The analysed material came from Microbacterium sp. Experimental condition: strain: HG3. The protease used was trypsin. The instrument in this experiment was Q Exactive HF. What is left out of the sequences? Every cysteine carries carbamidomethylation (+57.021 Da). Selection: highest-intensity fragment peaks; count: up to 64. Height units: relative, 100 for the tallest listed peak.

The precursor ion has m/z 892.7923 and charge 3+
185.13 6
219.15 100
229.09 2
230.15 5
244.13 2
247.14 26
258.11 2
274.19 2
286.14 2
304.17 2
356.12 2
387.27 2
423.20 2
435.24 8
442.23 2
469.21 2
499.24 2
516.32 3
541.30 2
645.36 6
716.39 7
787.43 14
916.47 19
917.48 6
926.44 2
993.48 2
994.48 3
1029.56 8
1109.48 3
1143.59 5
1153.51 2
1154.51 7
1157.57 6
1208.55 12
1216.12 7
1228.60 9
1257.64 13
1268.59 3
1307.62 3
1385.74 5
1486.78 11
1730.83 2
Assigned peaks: 274.19 y2; 387.27 y3; 516.32 y4; 645.36 y5; 716.39 y6; 787.43 y7; 916.47 y8; 1029.56 y9; 1143.59 y10; 1257.64 y11; 1385.74 y12; 1486.78 y13; 247.14 b2; 304.17 b3; 219.15 a2; 229.09 int(NN); 230.15 int(TK); 244.13 int(VGS)
Candidate: FVGSGGNLEETVTKNNLEAAEEIVR [very high, 99%]
PTMs: none
Elemental formula: C114H186N32O42
Calculated mass: 2675.3402 Da
Share of listed intensity explained: 71%
Residues whose order the peaks leave open: F1-V2, S4-V12, V24-R25